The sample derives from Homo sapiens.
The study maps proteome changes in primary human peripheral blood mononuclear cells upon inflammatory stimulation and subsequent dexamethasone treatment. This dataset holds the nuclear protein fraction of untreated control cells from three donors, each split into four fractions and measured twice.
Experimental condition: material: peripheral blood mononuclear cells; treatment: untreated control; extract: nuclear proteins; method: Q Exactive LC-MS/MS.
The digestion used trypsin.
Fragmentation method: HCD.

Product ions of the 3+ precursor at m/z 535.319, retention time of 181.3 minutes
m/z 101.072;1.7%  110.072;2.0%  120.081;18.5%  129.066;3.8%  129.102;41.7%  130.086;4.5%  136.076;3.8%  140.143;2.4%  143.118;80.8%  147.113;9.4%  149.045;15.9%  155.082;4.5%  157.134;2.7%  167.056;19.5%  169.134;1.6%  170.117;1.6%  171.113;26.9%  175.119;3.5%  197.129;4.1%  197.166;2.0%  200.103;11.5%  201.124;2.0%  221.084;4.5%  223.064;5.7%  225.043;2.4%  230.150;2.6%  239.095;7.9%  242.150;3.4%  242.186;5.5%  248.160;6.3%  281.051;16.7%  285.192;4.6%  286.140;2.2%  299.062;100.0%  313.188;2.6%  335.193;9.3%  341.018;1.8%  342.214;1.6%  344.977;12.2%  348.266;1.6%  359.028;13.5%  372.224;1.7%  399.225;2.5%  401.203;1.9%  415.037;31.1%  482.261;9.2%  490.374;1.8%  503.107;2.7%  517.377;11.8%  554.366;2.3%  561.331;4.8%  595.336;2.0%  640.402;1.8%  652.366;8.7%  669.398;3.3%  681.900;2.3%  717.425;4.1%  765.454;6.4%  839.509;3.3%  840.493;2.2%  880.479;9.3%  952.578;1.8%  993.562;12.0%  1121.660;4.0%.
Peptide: GLAGALKLDLGLFSTK (confidence 0.99)
PTMs: none
Chemical formula: C74H126N18O21
Calculated monoisotopic mass: 1602.9345 Da
Bond coverage: 11 of 15
Precursor neutral mass: 1602.935 Da
Order taken from the database: G1-L2, G4-L6, G11-L12
Fragment matches: imm. F at 120.08, y1-H2O at 129.10, y1-NH3 at 130.09, a2 at 143.12, y1 at 147.11, b2 at 171.11, int. AGA at 200.10, y2-H2O at 230.15, b3 at 242.15, y2 at 248.16, int. DLG at 286.14, int. LAGA at 313.19, y3 at 335.19, int. LDLG at 399.23, y4 at 482.26, y10++ at 561.33, y6 at 652.37, y13++ at 681.90, y14++ at 717.43, y7 at 765.45, y8 at 880.48, b10 at 952.58, y9 at 993.56, y10 at 1121.66